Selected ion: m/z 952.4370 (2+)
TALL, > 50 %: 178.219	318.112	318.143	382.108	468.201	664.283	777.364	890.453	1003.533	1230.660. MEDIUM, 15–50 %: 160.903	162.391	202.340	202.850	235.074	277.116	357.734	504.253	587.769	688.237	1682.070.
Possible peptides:
#1 M[Oxidation]SM[Oxidation]YENIIILC[Carbamidomethyl]GHYK - almost certain, 99%
Modifications: oxidation on M1, oxidation on M3 and carbamidomethylation on C11
Molecular formula: C83H130N20O25S3
Theoretical neutral mass: 1902.8678 Da
Mass error: -4.4 ppm
Protein: tRNA (guanine-N(1)-)-methyltransferase (trmD, A5FHV7)
Observed mass: 1902.859 Da
Stretches of unproven order: M1-S2, Y4-E5, N6-I7, G12-K15
Annotation:
  504.253 y4
  664.283 y5
  777.364 y6
  890.453 y7
  1003.533 y8
  1230.660 y10
  235.074 b2
  382.108 b3
  318.112 b3-64
  468.201 internal-LC[Carbamidomethyl]GH

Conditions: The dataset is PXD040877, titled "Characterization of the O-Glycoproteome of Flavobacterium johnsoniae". Organism of origin: Flavobacterium johnsoniae UW101. Digestion was done with trypsin. MS instrument: Orbitrap Fusion Lumos.